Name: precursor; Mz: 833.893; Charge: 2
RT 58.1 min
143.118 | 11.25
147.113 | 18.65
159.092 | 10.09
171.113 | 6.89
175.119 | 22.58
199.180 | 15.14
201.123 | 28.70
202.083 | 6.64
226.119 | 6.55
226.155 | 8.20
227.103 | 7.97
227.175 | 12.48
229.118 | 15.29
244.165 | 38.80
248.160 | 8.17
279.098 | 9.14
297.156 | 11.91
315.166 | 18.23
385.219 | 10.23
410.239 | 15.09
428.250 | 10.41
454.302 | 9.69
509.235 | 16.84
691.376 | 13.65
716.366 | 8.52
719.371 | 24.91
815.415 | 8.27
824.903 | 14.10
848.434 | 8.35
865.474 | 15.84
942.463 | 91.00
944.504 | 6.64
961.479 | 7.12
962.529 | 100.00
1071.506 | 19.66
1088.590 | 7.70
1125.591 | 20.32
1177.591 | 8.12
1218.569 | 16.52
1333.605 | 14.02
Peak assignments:
- 175.119: y1 +R
- 716.366: y6
- 942.463: y8 +PE
- 1071.506: y9 +E
- 1218.569: y10 +F
- 1333.605: y11 +D
- 171.113: b2 +GL
- 143.118: a2
Best hit: GLYDFEPENQGELR [99%]
PTMs: none; Theoretical neutral mass: 1665.7635 Da; Share of listed intensity explained: 27%; Bond coverage: 7 of 13; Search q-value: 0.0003; Protein match: Endophilin-A3 isoform X1 (SH3GL3, A0A6J2BD46); Protein positions: 292-305

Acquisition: Source organism: Zalophus californianus. Sample details: material: cerebrospinal fluid; setting: stranded animals in rehabilitation, collected post-mortem. Peptides were produced with trypsin as the protease. Instrument = Orbitrap Fusion Lumos.